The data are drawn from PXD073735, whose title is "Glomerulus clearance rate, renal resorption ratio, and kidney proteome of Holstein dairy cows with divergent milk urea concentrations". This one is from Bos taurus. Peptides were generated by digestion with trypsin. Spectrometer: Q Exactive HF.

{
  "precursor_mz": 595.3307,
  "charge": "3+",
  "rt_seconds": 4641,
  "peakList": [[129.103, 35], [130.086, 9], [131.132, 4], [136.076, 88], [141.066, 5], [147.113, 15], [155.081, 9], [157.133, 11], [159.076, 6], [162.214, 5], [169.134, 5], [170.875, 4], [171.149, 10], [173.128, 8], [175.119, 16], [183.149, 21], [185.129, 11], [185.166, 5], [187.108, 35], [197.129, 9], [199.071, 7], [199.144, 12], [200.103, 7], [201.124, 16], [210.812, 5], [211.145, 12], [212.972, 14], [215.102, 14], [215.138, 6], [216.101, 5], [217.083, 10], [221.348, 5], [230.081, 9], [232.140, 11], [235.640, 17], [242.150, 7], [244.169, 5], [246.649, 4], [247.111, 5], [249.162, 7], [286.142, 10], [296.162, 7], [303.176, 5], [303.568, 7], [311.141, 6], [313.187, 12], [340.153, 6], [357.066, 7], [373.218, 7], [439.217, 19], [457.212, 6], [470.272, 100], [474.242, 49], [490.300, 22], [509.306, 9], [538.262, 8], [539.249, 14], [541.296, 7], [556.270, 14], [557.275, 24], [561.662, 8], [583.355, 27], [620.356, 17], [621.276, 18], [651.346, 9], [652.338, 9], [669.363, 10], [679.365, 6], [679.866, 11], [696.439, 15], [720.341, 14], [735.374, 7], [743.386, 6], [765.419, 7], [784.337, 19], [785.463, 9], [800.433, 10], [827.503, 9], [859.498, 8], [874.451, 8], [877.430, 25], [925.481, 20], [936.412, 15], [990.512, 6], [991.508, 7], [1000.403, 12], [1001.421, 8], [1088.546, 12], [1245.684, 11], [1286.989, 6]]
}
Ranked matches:
  DVAMKPPSVYLLPPTR - 0.99
Mods: none
Calculated mass: 1782.9702 Da
Intensity explained: 33%
Cleavages seen: 9 of 15
Measured neutral mass: 1782.970 Da
Peak assignments: [(136.076, "Y immonium"), (175.119, "y_1+"), (187.108, "a_2+"), (215.102, "b_2+"), (235.640, "y_4++"), (286.142, "b_3+"), (296.162, "PPT internal"), (373.218, "y_3+"), (470.272, "y_4+"), (583.355, "y_5+"), (620.356, "y_11++"), (696.439, "y_6+"), (859.498, "y_7+"), (925.481, "b_9+"), (1088.546, "b_10+")]
Likely co-fragmented peptide: QALQDLLSEYM(ox)GNAGR, 3+, precursor 594.62. Ions: b_2+ 200.103, y_2+ 232.140, y_3+ 303.176, b_3+ 313.187, y_5+ 474.242, b_5+ 556.270, y_6+ 621.276, y_7+ 784.337